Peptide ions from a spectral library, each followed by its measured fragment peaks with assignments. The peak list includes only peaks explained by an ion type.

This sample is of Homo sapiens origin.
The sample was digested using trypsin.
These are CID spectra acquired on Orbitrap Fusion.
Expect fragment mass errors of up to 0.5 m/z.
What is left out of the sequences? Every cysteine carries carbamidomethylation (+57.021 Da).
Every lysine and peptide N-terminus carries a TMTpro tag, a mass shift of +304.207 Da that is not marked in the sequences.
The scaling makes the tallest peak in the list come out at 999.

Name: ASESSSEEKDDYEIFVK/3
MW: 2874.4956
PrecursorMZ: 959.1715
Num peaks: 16
451.35 624 y1
550.42 286 y2
697.53 350 y3
810.57 198 y4
830.23 441 b10++
883.17 182 y9++
887.65 686 b11++
939.56 193 y5
947.44 258 y10++
1033.69 778 b13++
1102.68 291 y6
1103.70 242 y6 isotope
1142.98 204 y14++
1163.76 999 b15++
1213.34 685 b16++
1250.89 200 y16++
Assignment confidence: confident